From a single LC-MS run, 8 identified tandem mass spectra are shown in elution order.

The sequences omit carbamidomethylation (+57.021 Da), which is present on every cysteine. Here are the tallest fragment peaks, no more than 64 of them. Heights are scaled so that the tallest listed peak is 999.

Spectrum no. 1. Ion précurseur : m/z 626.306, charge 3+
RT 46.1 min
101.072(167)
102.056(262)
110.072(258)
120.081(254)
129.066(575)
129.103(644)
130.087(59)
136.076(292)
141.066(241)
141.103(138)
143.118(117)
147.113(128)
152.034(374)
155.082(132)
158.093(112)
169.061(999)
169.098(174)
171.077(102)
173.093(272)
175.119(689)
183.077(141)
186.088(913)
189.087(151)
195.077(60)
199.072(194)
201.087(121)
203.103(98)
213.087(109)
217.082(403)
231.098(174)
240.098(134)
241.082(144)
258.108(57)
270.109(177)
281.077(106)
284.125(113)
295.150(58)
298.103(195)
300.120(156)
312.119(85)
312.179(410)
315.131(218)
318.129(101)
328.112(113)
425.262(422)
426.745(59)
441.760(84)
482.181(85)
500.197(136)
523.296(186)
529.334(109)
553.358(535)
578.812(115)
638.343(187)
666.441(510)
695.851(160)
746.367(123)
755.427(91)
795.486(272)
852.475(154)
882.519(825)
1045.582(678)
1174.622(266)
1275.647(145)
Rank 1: GQEATDTEYSEIKIHR 0.99
Mods: none; Calculated mass: 1875.8963 Da; Protein: Sialic acid-binding Ig-like lectin 9 (SIGLEC9, Q9Y336)
Fragment ions:
101.072: Q immonium
102.056: E immonium
110.072: H immonium
136.076: Y immonium
155.082: int. AT-H2O
158.093: a2+
169.061: b2-NH3+
173.093: int. AT
175.119: y1+
183.077: int. EA-H2O
186.088: b2+
189.087: int. TD-CO
199.072: int. TD-H2O
201.087: int. EA
203.103: int. TE-CO
213.087: int. TE-H2O
217.082: int. TD
231.098: int. TE
240.098: int. QE-H2O
258.108: int. QE
295.150: y2-NH3+
298.103: b3-NH3+
300.120: int. TDT-H2O
312.179: y2+
315.131: b3+
318.129: int. TDT
425.262: y3+
441.760: y7++
523.296: y8++
553.358: y4+
578.812: y9-H2O++
638.343: y10++
666.441: y5+
695.851: y11++
795.486: y6+
882.519: y7+
1045.582: y8+
1174.622: y9+

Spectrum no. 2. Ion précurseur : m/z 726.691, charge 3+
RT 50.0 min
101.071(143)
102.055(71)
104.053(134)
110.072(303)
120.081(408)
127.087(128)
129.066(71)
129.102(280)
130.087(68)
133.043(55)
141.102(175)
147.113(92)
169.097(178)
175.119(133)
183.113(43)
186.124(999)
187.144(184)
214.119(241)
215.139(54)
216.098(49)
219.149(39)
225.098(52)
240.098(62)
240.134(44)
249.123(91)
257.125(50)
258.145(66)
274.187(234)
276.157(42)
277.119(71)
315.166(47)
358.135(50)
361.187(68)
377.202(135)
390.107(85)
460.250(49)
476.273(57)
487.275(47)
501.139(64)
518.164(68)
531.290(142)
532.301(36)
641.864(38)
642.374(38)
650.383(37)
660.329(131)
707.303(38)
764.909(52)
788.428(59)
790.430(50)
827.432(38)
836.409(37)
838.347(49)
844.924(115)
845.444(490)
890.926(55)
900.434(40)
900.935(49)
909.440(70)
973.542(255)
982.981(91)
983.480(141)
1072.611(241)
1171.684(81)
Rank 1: NVFECNDQVVKGKEAGEVR 0.99
Mods: only the fixed ones; Calculated mass: 2177.0535 Da; Protein: Integrin alpha-M (ITGAM, P11215)
Fragment ions:
101.071: Q immonium
102.055: E immonium
120.081: F immonium
129.066: int. AG
133.043: C(cam) immonium
175.119: y1+
186.124: a2+
214.119: b2+
240.134: int. KE-H2O
249.123: int. FE-CO
258.145: int. KE
274.187: y2+
277.119: int. FE
315.166: int. GKE
358.135: int. NDQ
361.187: b3+
390.107: int. CND
460.250: y4+
487.275: y9++
518.164: int. CNDQ
531.290: y5+
641.864: y12-NH3++
660.329: y6+
764.909: y14++
788.428: y7+
827.432: y8-H2O+
836.409: y15-NH3++
844.924: y15++
845.444: y8+
900.434: y16-H2O++
900.935: y16-NH3++
909.440: y16++
973.542: y9+
982.981: y17++
983.480: y17++ isotope
1072.611: y10+
1171.684: y11+

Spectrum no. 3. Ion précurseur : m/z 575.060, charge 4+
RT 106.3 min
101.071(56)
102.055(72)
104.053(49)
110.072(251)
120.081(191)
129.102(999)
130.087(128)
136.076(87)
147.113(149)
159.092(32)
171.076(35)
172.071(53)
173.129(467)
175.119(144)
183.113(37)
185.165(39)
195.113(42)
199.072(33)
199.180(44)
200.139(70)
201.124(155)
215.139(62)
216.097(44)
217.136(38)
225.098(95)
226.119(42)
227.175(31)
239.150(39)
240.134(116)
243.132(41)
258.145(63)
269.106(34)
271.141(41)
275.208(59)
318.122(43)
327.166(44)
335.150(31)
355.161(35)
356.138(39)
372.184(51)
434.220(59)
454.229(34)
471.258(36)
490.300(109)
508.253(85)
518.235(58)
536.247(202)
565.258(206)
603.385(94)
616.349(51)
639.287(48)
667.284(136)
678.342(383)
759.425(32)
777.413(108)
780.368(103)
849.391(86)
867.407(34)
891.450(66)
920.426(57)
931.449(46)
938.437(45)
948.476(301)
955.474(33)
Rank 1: [-17.0265]-QSLSHMLSAKLEEEKLSQKK 0.99
Mods: cyclisation to pyroglutamate on the N-terminus; Calculated mass: 2296.2097 Da; Protein: Coatomer subunit beta (COPB1, P53618)
Fragment ions:
101.071: Q immonium
102.055: E immonium
104.053: M immonium
110.072: H immonium
129.102: y1-H2O+
130.087: y1-NH3+
147.113: y1+
171.076: a2+
199.072: b2+
275.208: y2+
356.138: int. SHM
490.300: y4+
508.253: a5+
518.235: b5-H2O+
536.247: b5+
603.385: y5+
616.349: y10++
667.284: b6+
759.425: y13++
780.368: b7+
849.391: b8-H2O+
867.407: b8+
920.426: b9-H2O+
938.437: b9+

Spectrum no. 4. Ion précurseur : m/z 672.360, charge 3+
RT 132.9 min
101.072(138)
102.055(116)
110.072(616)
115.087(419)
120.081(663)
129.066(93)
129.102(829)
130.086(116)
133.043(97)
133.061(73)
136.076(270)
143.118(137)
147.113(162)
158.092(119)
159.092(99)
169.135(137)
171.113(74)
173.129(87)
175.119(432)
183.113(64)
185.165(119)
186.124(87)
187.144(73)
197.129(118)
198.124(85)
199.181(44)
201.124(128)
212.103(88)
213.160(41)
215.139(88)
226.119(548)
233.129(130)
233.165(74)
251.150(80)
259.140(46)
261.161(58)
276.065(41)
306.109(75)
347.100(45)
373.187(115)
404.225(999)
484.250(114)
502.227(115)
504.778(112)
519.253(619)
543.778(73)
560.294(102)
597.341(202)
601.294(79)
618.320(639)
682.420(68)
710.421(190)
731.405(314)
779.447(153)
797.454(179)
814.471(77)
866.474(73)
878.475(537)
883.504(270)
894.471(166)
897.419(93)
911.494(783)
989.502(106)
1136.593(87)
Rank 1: RPTELLSNPQFIVDGATR isolated at M+1 0.85 / RPTELLSNPQ[+0.9840]FIVDGATR 0.05
Mods: none; Calculated mass: 2013.0643 Da; Protein: Calpain-1 catalytic subunit (CAPN1, P07384)
Fragment ions (best match):
101.072: Q immonium
102.055: E immonium
120.081: F immonium
129.066: int. GA
158.092: y1-NH3+
173.129: int. LS-CO
175.119: y1+
183.113: int. LS-H2O
185.165: int. IV-CO
198.124: int. PQ-CO
201.124: int. LS
212.103: int. NP
213.160: int. IV
226.119: int. PQ
233.165: int. FI-CO
259.140: y2-NH3+
261.161: int. FI
373.187: int. PQF
404.225: y4+
484.250: b4+
502.227: y5-NH3+
504.778: b9++
519.253: y5+
543.778: y10-NH3++
560.294: b10-NH3++
597.341: b5+
601.294: y6-NH3+
618.320: y6+
710.421: b6+
731.405: y7+
779.447: b7-H2O+
797.454: b7+
878.475: y8+
883.504: a8+
894.471: b8-NH3+
911.494: b8+
989.502: y9-NH3+

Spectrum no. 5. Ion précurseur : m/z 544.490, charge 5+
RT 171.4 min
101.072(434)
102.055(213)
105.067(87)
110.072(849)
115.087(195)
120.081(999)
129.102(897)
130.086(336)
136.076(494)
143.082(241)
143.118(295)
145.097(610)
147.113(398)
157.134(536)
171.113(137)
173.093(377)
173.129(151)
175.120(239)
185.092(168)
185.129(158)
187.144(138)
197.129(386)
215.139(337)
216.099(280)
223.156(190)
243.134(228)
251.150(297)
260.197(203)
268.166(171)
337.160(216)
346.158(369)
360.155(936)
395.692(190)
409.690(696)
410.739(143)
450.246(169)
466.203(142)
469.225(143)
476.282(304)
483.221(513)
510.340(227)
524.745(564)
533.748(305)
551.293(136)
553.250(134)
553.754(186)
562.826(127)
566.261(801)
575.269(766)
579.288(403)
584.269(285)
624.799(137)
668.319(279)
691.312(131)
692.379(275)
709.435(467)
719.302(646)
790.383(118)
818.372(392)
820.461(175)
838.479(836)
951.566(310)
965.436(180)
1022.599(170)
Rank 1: AAAHCAHVFTTVSQITAIEAQHLLK isolated at M+1 0.90
Mods: only the fixed ones; Calculated mass: 2716.4119 Da; Protein: Glycogen [starch] synthase, muscle (GYS1, P13807)
Fragment ions:
101.072: Q immonium
102.055: E immonium
110.072: H immonium
115.087: a2+
120.081: F immonium
129.102: y1-H2O+
130.086: y1-NH3+
143.082: b2+
145.097: int. TA-CO
147.113: y1+
157.134: int. AI-CO
173.093: int. TA
185.129: int. AI
187.144: y3++
197.129: int. IT-H2O
215.139: int. IT
216.099: int. SQ
223.156: int. HL-CO
243.134: int. IE
251.150: int. HL
260.197: y2+
337.160: int. AQH
360.155: b7++
409.690: b8++
410.739: y7-H2O++
450.246: int. AQHL
466.203: int. EAQH
476.282: y8++
483.221: b9++
510.340: y4+
524.745: b10-H2O++
533.748: b10++
575.269: b11-H2O++
584.269: b11++
624.799: b12-H2O++
668.319: b13-H2O++
691.312: a7+
709.435: y6+
719.302: b7+
790.383: a8+
818.372: b8+
820.461: y7-H2O+
838.479: y7+
951.566: y8+
965.436: b9+
1022.599: y9+

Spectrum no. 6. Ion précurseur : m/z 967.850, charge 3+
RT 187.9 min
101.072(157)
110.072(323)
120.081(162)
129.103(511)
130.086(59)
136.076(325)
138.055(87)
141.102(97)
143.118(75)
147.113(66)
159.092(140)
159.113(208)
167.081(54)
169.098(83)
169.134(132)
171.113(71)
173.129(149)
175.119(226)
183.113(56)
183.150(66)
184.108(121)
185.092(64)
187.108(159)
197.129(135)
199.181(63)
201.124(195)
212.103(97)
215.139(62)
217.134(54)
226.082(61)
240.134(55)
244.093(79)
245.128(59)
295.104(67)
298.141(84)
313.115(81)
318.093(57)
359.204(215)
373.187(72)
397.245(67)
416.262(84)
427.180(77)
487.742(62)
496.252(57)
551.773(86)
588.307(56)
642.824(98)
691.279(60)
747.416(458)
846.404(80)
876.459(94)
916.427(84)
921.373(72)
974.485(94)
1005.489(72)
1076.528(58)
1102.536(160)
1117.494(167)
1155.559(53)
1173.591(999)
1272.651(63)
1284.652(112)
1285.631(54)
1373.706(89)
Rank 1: SVLKTDSDQQISILTVPAEEPGTFAVR 0.90
Mods: none; Calculated mass: 2900.5131 Da; Protein: Rab proteins geranylgeranyltransferase component A 1 (CHM, P24386)
Fragment ions:
101.072: Q immonium
120.081: F immonium
143.118: int. AV-CO
159.113: a2+
169.098: b2-H2O+
169.134: int. VP-CO
171.113: int. AV
173.129: int. IS-CO
175.119: y1+
183.113: int. IS-H2O
187.108: b2+
197.129: int. VP
201.124: int. IS
215.139: int. LT
244.093: int. DQ
298.141: int. PAE
318.093: int. DSD
427.180: int. PAEE
487.742: b9++
551.773: b10++
642.824: b12-H2O++
747.416: y7+
876.459: y8+
974.485: b9+
1005.489: y9+
1076.528: y10+
1102.536: b10+
1173.591: y11+
1272.651: y12+
1284.652: b12-H2O+
1285.631: b12-NH3+
1373.706: y13+

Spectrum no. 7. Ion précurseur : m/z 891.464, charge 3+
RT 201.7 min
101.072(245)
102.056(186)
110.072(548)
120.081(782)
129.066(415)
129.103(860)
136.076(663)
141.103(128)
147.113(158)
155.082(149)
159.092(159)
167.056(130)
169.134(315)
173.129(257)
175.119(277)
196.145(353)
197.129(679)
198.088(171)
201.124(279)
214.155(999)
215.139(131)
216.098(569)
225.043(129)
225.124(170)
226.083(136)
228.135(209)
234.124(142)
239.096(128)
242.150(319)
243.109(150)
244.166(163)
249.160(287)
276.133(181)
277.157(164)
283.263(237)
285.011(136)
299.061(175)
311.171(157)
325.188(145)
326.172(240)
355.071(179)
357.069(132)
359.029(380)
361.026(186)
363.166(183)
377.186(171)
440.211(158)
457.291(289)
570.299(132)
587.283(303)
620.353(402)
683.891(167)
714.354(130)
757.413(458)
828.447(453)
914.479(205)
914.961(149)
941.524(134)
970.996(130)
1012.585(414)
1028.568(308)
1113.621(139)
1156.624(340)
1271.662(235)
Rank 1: QITNFQLSIENLDQSLAHYGRPK 0.99
Mods: none; Calculated mass: 2671.3718 Da; Protein: Proto-oncogene vav (VAV1, P15498)
Fragment ions:
101.072: a1+
102.056: E immonium
110.072: H immonium
120.081: F immonium
129.103: y1-H2O+
136.076: Y immonium
147.113: y1+
173.129: int. LS-CO
197.129: int. IT-H2O
198.088: int. TN-H2O
201.124: int. LS
214.155: a2+
215.139: int. IT
216.098: int. TN
225.124: b2-NH3+
228.135: int. NL
242.150: b2+
244.166: y2+
276.133: int. FQ
325.188: b3-H2O+
326.172: b3-NH3+
363.166: int. TNF
440.211: b4-NH3+
457.291: y4+
570.299: y10-NH3++
587.283: b5-NH3+
620.353: y5+
714.354: b6-H2O+
757.413: y6+
828.447: y7+
914.479: y16++
941.524: y8+
1028.568: y9+
1156.624: y10+
1271.662: y11+

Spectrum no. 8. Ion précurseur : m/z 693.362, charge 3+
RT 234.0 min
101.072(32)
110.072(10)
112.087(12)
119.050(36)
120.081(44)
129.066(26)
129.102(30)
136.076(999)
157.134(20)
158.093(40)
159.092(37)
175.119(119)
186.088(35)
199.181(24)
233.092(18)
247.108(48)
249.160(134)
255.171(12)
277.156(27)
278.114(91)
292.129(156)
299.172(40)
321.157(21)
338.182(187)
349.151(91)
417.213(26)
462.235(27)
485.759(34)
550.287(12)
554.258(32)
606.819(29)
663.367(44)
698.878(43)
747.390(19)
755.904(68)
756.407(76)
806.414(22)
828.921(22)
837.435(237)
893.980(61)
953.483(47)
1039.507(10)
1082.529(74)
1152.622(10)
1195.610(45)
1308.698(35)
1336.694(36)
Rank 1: GAYIYNALIEFIRSEYR 0.99
Mods: none; Calculated mass: 2077.0633 Da; Protein: Threonine--tRNA ligase 1, cytoplasmic (TARS1, P26639)
Fragment ions:
101.072: a2+
112.087: R-NH3 immonium
120.081: F immonium
129.066: b2+
136.076: Y immonium
158.093: y1-NH3+
175.119: y1+
186.088: int. NA
249.160: int. YI-CO
277.156: int. YI
278.114: int. YN
292.129: b3+
299.172: int. NAL
321.157: y2-NH3+
338.182: y2+
349.151: int. YNA
462.235: int. IYNA
485.759: y7++
550.287: y8++
554.258: y4+
606.819: y9++
663.367: y10++
698.878: y11++
747.390: y12-NH3++
755.904: y12++
756.407: y12++ isotope
828.921: y13-NH3++
837.435: y13++
893.980: y14++
953.483: y7-NH3+
1082.529: y8-NH3+
1195.610: y9-NH3+
1308.698: y10-NH3+

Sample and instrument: Sample origin: Homo sapiens. PBMCs cultured untreated; cytoplasmic protein fraction isolated, digested and analysed by LC-MS/MS on a Q Exactive high-resolution mass spectrometer. Experimental condition: material: peripheral blood mononuclear cells; treatment: untreated control; extract: cytoplasmic proteins; method: LC-MS/MS, Q Exactive. Digestion protease: trypsin. The experiment used HCD for fragmentation.